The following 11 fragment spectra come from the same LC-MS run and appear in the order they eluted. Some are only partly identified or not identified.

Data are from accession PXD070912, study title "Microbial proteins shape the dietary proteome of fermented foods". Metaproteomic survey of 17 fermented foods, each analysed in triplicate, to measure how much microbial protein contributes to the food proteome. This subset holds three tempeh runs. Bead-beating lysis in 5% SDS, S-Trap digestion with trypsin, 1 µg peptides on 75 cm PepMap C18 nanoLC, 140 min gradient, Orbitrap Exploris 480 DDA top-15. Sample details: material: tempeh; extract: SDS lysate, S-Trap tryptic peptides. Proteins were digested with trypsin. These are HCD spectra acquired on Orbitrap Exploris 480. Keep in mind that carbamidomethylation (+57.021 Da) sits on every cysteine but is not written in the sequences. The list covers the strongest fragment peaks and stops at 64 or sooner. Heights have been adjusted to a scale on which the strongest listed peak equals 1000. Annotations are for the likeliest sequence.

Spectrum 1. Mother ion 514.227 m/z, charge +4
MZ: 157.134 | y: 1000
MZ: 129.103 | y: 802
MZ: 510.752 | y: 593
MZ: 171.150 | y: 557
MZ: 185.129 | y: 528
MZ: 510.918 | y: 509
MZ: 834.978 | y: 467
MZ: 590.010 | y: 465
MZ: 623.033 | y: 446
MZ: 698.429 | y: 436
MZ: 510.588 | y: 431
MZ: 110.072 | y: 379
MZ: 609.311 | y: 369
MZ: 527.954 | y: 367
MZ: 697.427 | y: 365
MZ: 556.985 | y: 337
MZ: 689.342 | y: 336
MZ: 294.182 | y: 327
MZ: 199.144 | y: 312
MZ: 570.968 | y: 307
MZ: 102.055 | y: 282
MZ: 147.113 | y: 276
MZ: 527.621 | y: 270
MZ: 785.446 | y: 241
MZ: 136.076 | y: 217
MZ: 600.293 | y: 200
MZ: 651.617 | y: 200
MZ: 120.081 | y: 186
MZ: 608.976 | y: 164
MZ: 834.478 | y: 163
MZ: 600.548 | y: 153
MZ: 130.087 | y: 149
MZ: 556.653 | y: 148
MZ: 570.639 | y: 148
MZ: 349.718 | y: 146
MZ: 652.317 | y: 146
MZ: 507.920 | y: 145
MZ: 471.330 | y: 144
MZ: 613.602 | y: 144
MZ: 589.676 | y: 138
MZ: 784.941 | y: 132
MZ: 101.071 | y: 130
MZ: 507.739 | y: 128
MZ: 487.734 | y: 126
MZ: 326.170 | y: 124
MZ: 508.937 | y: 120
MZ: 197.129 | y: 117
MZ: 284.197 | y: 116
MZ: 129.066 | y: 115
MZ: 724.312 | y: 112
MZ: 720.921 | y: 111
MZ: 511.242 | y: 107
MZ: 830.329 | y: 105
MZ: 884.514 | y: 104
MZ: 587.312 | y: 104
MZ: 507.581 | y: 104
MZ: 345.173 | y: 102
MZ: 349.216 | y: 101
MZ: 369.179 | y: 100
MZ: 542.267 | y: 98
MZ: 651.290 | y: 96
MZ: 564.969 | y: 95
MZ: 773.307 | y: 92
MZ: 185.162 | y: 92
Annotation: [(129.103, "y1-H2O"), (110.072, "immonium H"), (294.182, "y2"), (102.055, "immonium E"), (147.113, "y1"), (136.076, "immonium Y"), (651.617, "y16^3"), (120.081, "immonium F"), (130.087, "y1-NH3"), (613.602, "y15^3"), (487.734, "y8^2"), (724.312, "y6")]
Sequence: TNERDEGYDLHDEAN[Deamidated]FK (confidence 50%); else other (confidence 50%)

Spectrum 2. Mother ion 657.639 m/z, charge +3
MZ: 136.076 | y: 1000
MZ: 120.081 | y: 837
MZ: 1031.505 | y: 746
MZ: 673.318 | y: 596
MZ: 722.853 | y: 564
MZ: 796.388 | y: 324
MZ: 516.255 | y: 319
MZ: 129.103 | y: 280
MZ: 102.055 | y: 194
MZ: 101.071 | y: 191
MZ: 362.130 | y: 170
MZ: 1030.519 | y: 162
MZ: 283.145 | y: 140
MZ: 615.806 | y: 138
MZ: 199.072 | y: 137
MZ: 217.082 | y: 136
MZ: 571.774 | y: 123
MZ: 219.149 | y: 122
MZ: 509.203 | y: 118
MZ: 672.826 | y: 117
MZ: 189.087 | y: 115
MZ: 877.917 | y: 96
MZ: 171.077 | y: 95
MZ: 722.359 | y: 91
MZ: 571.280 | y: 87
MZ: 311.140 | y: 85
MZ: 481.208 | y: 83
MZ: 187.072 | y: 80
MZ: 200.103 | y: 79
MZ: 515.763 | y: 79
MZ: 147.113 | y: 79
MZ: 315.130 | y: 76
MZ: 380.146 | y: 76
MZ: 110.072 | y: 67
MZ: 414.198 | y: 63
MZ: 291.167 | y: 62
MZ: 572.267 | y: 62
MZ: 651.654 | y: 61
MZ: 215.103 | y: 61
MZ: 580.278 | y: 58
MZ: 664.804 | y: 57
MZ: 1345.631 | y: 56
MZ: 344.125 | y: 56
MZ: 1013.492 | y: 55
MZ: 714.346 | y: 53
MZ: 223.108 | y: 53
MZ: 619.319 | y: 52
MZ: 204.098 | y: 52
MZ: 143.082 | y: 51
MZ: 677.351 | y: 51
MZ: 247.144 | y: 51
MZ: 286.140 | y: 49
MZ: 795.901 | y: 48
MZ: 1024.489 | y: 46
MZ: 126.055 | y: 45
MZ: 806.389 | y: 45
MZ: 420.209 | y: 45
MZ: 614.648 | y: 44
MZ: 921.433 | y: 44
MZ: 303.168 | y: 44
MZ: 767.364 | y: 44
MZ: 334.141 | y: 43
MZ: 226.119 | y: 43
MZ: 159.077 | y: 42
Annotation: [(136.076, "immonium Y"), (120.081, "immonium F"), (1031.505, "y9"), (673.318, "y12^2"), (722.853, "y13^2"), (796.388, "y14^2"), (516.255, "y9^2"), (129.103, "y1-H2O"), (102.055, "a1"), (101.071, "immonium Q"), (283.145, "int. YF-CO"), (615.806, "y11^2"), (199.072, "b2-H2O"), (217.082, "b2"), (571.774, "y10-NH3^2"), (219.149, "int. FV-CO"), (509.203, "b4-H2O"), (189.087, "a2"), (877.917, "y15^2"), (571.280, "y10-H2O^2"), (311.140, "int. YF"), (187.072, "int. DA"), (200.103, "int. AQ"), (147.113, "y1"), (315.130, "int. DAQ"), (380.146, "b3"), (414.198, "int. VDAQ"), (291.167, "y3"), (215.103, "int. VD"), (664.804, "y12-NH3^2"), (1345.631, "y12"), (1013.492, "y9-H2O"), (677.351, "y6"), (247.144, "int. FV"), (286.140, "int. VDA"), (806.389, "y7"), (420.209, "y4"), (921.433, "y16^2"), (226.119, "int. QP"), (159.077, "int. DA-CO")]
Sequence: ESYFVDAQPQQ[Deamidated]KEEGSK (confidence 90%); else ESYFVDAQPQ[Deamidated]QKEEGSK (confidence 5%)
Modifications: deamidation on Q11 | Formula: C85H127N21O33 | Stretches of unproven order: A7-Q8, P9-Q10, K12-E13, G15-S16

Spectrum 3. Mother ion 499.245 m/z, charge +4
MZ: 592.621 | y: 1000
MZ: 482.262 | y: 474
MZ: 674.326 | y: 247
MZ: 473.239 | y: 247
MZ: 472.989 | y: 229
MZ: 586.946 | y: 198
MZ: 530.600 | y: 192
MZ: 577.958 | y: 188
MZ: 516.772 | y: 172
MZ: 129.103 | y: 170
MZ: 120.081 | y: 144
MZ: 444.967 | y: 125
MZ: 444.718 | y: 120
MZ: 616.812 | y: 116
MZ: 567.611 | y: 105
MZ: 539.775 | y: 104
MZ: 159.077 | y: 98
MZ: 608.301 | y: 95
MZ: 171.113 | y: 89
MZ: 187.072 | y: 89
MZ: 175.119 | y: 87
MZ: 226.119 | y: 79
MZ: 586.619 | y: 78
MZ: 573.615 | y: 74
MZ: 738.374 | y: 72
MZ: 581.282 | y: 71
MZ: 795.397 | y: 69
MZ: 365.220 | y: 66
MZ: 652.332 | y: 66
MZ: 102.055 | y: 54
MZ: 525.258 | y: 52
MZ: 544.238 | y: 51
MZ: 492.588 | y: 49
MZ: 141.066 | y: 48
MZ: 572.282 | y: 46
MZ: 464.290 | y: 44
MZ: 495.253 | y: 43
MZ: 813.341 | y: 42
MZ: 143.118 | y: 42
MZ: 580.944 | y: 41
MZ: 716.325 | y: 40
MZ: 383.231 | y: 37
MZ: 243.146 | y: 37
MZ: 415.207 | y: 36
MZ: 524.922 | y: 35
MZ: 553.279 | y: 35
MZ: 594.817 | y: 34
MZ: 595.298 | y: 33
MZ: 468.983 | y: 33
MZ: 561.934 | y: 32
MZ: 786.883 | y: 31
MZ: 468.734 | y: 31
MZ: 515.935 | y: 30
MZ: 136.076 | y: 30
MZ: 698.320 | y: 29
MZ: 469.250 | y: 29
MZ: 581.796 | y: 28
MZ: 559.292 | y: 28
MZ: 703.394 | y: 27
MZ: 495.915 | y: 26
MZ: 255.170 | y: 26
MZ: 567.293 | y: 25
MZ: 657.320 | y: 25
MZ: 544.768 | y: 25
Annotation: none
Sequence: no peptide assigned

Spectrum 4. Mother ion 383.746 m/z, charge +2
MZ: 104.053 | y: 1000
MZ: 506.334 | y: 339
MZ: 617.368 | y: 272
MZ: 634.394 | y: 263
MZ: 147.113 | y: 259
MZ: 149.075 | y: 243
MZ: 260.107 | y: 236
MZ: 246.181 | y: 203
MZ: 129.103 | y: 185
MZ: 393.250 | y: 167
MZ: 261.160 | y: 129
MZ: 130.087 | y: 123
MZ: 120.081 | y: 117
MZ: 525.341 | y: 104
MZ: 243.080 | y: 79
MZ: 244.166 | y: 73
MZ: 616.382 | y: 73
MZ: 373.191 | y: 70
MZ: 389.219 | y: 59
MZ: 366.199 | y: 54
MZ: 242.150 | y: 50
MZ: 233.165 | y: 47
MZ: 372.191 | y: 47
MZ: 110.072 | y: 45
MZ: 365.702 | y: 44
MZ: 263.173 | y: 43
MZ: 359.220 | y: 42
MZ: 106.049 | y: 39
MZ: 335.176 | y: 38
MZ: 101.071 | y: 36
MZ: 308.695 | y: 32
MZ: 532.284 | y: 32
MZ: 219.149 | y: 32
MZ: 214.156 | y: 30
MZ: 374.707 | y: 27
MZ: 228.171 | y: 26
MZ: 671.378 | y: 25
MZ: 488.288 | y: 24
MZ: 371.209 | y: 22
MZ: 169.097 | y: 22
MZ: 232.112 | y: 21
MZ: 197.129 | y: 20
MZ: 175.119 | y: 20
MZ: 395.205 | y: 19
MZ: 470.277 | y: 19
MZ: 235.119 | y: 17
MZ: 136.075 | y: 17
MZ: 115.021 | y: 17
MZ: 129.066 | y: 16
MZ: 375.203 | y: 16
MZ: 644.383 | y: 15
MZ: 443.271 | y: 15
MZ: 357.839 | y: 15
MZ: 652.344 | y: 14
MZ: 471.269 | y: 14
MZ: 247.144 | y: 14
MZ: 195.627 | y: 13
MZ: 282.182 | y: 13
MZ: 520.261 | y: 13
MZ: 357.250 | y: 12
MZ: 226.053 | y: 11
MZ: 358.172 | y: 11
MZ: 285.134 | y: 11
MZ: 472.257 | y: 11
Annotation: [(147.113, "y1"), (129.103, "y1-H2O"), (130.087, "y1-NH3"), (525.341, "y5"), (244.166, "y2"), (242.150, "b3"), (263.173, "y5^2"), (101.071, "a2"), (214.156, "a3"), (129.066, "b2"), (357.250, "y3")]
Sequence: GAIPALPK (confidence 50%); else other (confidence 50%)

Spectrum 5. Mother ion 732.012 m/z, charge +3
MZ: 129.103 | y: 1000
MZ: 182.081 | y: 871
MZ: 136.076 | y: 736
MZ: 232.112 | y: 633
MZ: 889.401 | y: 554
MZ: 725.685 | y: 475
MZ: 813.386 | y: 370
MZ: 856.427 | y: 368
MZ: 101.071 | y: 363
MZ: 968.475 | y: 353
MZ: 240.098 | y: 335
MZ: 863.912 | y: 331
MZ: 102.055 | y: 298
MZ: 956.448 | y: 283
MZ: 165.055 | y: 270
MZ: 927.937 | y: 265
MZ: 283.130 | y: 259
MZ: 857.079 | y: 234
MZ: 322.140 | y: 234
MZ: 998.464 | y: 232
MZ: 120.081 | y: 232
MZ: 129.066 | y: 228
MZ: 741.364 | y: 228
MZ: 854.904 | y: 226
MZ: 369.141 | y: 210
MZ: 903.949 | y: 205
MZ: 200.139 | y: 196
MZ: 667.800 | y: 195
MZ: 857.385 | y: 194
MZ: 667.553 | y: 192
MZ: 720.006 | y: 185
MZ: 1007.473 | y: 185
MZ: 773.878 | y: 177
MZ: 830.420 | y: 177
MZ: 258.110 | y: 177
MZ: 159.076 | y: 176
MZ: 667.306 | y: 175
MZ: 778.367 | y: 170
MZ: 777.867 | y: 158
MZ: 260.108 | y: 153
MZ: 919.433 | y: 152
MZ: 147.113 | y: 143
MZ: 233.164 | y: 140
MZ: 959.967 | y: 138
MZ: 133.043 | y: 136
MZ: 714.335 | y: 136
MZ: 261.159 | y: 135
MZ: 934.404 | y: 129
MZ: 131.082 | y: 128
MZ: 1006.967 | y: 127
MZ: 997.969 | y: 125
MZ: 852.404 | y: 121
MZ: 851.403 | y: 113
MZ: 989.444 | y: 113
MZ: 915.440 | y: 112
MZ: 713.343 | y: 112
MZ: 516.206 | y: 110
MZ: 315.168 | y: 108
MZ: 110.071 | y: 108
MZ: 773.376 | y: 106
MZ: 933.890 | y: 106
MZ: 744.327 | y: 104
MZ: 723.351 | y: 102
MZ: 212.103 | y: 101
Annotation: [(182.081, "y1"), (136.076, "immonium Y"), (813.386, "b15^2"), (101.071, "immonium Q"), (863.912, "b16^2"), (102.055, "immonium E"), (956.448, "b18^2"), (927.937, "b17^2"), (283.130, "y2"), (322.140, "y3-H2O"), (998.464, "b19-NH3^2"), (854.904, "b16-H2O^2"), (200.139, "b2"), (1007.473, "b19^2 13C"), (778.367, "b14^2 13C"), (777.867, "b14^2"), (1006.967, "b19^2"), (997.969, "b19-H2O^2"), (713.343, "b13^2"), (315.168, "b3")]
Sequence: AKDYGSYAQGRIN[Deamidated]EATQGTY (confidence 55%); else AKDYGSYAQ[Deamidated]GRINEATQGTY (confidence 25%); else other (confidence 20%)

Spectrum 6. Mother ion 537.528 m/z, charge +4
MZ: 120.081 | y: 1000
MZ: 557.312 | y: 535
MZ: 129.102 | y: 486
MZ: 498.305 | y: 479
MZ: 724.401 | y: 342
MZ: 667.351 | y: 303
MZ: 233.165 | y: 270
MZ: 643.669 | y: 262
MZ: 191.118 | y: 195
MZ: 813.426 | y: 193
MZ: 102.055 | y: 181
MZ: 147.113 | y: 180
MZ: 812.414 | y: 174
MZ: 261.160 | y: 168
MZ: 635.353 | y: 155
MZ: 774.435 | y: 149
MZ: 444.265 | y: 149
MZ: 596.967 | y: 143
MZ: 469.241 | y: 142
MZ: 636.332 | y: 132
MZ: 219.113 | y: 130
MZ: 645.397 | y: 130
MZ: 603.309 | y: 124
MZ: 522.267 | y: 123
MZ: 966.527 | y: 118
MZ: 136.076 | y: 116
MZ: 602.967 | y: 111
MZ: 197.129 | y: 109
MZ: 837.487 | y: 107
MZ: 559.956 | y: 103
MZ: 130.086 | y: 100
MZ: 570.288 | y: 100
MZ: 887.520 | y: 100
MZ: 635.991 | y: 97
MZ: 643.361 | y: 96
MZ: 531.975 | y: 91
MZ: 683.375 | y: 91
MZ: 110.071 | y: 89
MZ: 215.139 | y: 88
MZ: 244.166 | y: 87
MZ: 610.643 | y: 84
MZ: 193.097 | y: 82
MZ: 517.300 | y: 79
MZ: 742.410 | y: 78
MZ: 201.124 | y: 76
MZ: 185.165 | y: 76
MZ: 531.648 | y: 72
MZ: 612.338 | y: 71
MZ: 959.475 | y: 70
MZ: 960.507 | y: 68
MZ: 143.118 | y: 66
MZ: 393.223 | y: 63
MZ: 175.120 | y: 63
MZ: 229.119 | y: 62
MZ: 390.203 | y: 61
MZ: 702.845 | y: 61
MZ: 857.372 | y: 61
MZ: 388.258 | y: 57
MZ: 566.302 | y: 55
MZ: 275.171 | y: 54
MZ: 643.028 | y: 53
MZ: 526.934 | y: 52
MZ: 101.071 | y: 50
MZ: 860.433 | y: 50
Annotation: [(120.081, "immonium F"), (667.351, "y17^3"), (643.669, "y16^3"), (191.118, "a2"), (813.426, "b14^2"), (102.055, "immonium E"), (635.353, "y5"), (219.113, "b2"), (522.267, "y4"), (110.071, "immonium H"), (610.643, "y15^3"), (393.223, "y3"), (175.120, "y1"), (390.203, "int. LEF"), (101.071, "immonium Q")]
Sequence: FAVDEHNKKQN[Deamidated]SLLEFAR (confidence 30%); else FAVDEHN[Deamidated]KKQNSLLEFAR (confidence 25%); else FAVDEHNKKQ[Deamidated]NSLLEFAR (confidence 10%); else other (confidence 35%)

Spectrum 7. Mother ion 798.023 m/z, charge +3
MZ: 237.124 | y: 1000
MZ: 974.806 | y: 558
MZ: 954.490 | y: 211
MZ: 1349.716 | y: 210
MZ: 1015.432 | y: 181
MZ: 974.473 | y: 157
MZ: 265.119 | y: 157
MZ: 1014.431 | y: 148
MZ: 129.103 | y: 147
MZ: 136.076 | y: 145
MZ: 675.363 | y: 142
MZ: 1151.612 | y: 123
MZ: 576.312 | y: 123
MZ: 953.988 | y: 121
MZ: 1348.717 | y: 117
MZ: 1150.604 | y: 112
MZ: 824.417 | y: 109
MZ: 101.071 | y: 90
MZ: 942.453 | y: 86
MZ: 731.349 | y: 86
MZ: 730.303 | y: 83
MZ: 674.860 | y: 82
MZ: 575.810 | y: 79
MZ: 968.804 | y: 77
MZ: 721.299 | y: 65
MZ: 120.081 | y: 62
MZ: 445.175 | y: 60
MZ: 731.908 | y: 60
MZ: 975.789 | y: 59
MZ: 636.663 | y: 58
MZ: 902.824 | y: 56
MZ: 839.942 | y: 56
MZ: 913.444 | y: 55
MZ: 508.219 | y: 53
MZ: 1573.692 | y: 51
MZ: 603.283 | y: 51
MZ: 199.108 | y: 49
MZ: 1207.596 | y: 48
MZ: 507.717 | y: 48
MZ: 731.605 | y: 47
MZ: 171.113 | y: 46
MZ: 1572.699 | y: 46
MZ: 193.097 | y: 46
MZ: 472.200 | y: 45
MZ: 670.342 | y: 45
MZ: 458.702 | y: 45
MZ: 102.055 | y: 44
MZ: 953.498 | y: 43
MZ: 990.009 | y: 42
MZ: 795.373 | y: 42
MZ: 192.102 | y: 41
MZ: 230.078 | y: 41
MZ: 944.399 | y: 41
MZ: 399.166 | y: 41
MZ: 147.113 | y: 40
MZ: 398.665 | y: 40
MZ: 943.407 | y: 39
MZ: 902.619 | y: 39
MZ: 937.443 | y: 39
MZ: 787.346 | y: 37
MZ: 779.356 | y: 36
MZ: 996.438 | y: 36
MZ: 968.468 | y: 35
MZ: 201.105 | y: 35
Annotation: [(129.103, "y1-H2O"), (136.076, "immonium Y"), (101.071, "immonium Q"), (102.055, "immonium E"), (795.373, "y7"), (230.078, "b2"), (147.113, "y1"), (937.443, "y9")]
Sequence: DNTAESMEYGKDIAANAYDQGK as its M+1 isotope (confidence 40%); else other (confidence 60%)

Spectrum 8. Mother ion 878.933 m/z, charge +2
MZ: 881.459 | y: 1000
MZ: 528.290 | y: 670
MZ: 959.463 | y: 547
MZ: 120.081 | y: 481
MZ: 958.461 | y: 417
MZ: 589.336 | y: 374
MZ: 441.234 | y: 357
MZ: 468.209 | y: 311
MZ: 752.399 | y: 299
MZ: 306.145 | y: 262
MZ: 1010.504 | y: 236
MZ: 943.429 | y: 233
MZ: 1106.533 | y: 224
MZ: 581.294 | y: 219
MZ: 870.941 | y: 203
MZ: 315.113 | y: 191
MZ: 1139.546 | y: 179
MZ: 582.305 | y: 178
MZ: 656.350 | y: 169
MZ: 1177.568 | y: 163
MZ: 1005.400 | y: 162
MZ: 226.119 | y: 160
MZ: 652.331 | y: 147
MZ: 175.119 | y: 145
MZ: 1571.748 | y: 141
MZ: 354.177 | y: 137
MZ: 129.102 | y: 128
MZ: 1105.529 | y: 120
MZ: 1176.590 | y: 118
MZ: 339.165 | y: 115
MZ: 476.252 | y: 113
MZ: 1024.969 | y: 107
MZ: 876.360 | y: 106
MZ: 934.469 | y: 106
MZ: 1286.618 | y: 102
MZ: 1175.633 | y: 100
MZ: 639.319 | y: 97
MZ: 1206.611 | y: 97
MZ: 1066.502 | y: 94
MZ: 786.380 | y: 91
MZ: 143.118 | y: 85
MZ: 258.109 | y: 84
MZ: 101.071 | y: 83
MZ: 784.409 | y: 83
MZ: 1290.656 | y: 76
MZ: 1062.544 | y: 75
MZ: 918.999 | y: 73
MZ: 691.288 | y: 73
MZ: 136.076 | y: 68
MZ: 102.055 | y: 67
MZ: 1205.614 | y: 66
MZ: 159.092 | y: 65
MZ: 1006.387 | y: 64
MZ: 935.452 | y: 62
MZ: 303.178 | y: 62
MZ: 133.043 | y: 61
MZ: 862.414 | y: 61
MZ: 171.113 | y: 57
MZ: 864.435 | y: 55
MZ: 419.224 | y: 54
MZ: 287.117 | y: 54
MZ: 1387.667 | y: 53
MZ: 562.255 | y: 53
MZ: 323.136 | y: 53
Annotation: [(120.081, "immonium F"), (958.461, "y9"), (468.209, "b4"), (581.294, "b5"), (652.331, "b6"), (175.119, "y1"), (1105.529, "y10"), (339.165, "b3"), (786.380, "y7-H2O"), (101.071, "a1"), (102.055, "immonium E")]
Sequence: QVQ[Ammonia-loss]ELAFPGSAQDVER (confidence 20%); else Q[Ammonia-loss]VQELAFPGSAQDVER (confidence 20%); else other (confidence 60%)

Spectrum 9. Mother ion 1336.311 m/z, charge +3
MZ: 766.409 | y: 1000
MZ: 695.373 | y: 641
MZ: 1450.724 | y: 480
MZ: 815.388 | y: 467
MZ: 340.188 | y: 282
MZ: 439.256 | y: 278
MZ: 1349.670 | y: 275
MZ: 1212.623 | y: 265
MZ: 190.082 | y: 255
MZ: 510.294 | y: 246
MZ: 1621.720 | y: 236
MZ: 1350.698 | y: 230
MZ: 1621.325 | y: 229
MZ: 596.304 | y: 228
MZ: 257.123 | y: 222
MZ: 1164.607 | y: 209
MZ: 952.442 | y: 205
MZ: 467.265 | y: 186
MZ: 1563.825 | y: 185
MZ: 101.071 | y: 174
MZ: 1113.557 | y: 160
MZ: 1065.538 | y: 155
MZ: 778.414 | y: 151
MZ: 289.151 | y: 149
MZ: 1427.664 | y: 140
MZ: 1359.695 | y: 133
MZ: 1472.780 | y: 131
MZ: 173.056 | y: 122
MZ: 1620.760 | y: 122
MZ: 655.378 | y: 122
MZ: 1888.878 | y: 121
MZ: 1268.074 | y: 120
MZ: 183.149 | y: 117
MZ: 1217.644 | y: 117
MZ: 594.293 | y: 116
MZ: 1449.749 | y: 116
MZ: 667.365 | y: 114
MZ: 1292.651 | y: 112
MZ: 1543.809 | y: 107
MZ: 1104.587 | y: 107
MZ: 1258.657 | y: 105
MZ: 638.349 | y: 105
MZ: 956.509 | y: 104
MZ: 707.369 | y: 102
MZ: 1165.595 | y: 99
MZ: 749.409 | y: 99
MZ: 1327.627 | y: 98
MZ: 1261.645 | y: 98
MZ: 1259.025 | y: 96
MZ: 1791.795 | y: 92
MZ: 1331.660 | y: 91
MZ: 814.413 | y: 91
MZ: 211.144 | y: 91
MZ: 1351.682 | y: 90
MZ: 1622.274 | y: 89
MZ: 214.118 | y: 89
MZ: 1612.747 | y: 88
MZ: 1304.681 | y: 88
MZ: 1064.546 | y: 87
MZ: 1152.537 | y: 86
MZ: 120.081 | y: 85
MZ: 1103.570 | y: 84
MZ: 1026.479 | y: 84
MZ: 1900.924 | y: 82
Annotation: [(766.409, "b8"), (695.373, "b7"), (1450.724, "y15"), (815.388, "y9"), (340.188, "int. PIE"), (439.256, "int. PIEV"), (1349.670, "y14"), (1212.623, "b12"), (190.082, "y2"), (510.294, "int. PIEVA"), (596.304, "b6"), (257.123, "b3"), (1164.607, "y12"), (952.442, "y10"), (467.265, "b5"), (1563.825, "y16"), (101.071, "a2"), (1113.557, "b11"), (1065.538, "y11"), (289.151, "y3"), (1359.695, "b13"), (1472.780, "b14"), (173.056, "y2-NH3"), (1620.760, "y30^2"), (183.149, "int. PI-CO"), (594.293, "int. PSYVF"), (1292.651, "y13"), (1543.809, "b15"), (1331.660, "y14-H2O"), (211.144, "int. PI"), (214.118, "int. VN"), (120.081, "immonium F"), (1900.924, "y19")]
Sequence: AGQPIEVAPSYVFLACNQCSSYITGQVLHPN[Deamidated]GGTVVNG as its M+1 isotope (confidence 65%); else AGQPIEVAPSYVFLACN[Deamidated]QCSSYITGQVLHPN[Deamidated]GGTVVNG (confidence 15%); else AGQPIEVAPSYVFLACNQ[Deamidated]CSSYITGQVLHPN[Deamidated]GGTVVNG (confidence 5%)

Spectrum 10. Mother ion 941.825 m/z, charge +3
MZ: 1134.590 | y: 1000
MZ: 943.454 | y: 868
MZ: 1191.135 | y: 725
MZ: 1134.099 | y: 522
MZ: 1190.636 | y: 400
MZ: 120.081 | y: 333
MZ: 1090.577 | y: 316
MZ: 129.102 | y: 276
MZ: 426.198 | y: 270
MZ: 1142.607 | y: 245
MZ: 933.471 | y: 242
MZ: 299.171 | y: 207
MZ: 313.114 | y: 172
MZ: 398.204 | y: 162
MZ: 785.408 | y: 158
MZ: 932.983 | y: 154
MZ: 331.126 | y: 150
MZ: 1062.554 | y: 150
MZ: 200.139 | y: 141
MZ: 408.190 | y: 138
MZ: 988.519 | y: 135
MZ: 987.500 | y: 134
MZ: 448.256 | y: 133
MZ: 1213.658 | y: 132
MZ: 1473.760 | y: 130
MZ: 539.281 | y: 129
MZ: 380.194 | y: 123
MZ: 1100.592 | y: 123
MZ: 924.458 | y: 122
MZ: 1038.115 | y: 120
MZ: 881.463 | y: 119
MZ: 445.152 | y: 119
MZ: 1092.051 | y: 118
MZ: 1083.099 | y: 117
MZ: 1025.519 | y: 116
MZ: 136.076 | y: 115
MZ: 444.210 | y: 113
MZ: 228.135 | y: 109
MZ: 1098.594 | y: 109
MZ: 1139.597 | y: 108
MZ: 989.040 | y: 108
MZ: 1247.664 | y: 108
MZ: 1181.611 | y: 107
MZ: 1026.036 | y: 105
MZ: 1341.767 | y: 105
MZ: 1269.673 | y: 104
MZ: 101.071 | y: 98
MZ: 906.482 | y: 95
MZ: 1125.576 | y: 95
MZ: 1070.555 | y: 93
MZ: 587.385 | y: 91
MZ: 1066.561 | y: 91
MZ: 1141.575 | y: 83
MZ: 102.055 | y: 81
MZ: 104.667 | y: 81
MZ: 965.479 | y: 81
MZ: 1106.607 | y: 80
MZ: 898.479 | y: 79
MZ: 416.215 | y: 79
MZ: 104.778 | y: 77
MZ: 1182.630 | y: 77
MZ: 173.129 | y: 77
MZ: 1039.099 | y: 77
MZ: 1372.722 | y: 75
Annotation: [(1191.135, "y21^2 13C"), (1134.099, "y20^2"), (1190.636, "y21^2"), (120.081, "immonium F"), (1090.577, "y19^2"), (129.102, "y1-H2O"), (426.198, "b5-H2O"), (313.114, "b4-H2O"), (331.126, "b4"), (1062.554, "b11"), (200.139, "y2-H2O"), (988.519, "y17^2"), (539.281, "b6-H2O"), (380.194, "int. LEH"), (881.463, "y15^2"), (444.210, "b5"), (1181.611, "y21-H2O^2"), (101.071, "immonium Q"), (1125.576, "y20-NH3^2"), (587.385, "y5"), (102.055, "a1"), (1106.607, "y10"), (416.215, "a5"), (1372.722, "y12")]
Sequence: EGGSILSGFTLEFLEHAFSVDKQIAK (confidence 90%)
Modifications: none | Formula: C129H199N31O40 | Stretches of unproven order: E1-S4, G8-F9, T10-L11, E12-L14, E15-H16, A17-D21, K22-K26

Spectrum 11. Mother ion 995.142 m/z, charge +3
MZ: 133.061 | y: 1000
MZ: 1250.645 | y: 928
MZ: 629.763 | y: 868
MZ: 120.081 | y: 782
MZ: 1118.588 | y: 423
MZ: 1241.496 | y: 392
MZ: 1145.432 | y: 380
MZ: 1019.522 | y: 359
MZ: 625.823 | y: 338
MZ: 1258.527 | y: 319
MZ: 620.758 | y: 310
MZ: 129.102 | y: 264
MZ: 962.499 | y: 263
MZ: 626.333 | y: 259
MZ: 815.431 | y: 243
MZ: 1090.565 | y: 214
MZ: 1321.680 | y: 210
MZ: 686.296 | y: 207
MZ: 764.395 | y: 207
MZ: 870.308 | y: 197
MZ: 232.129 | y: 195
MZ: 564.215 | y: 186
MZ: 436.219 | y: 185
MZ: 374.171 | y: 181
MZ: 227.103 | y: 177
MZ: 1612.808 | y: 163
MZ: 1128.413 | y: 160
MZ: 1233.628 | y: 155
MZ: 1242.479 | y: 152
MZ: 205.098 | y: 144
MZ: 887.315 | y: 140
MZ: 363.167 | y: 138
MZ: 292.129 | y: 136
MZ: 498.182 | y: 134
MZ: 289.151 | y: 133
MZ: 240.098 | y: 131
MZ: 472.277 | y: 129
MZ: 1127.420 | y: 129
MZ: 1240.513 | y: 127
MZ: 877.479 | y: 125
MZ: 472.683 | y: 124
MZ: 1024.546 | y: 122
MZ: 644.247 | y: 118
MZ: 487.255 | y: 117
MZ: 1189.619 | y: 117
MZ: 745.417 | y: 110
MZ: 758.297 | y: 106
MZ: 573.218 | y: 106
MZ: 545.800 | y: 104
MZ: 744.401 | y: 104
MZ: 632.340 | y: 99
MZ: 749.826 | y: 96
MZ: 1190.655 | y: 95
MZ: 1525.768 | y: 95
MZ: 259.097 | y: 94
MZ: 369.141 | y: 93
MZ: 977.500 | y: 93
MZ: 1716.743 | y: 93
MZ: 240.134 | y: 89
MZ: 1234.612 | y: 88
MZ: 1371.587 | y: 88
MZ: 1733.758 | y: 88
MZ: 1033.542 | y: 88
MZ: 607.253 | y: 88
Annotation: [(133.061, "y1"), (1250.645, "y11"), (120.081, "immonium F"), (1241.496, "b11-NH3"), (1145.432, "b10"), (625.823, "y11^2"), (1258.527, "b11"), (1321.680, "y12"), (764.395, "y7"), (870.308, "b7-NH3"), (232.129, "y2"), (436.219, "y4"), (374.171, "int. PEF"), (227.103, "int. PE"), (1612.808, "y15"), (1128.413, "b10-NH3"), (205.098, "int. GF"), (363.167, "int. SGFA"), (292.129, "int. SGF"), (498.182, "b4-NH3"), (289.151, "y3"), (240.098, "b2-NH3"), (1127.420, "b10-H2O"), (1240.513, "b11-H2O"), (877.479, "y8"), (1024.546, "y9"), (644.247, "b5"), (487.255, "int. PEFL"), (758.297, "b6"), (1525.768, "y14"), (369.141, "b3-NH3"), (1716.743, "b16-NH3"), (1733.758, "b16")]
Sequence: QQEEENEGSNILSGFAPEFLKEAFGVN (confidence 99%)
Modifications: none | Formula: C131H195N33O47 | Stretches of unproven order: Q1-E5, E7-N10, G14-F15, P17-E18, K21-A23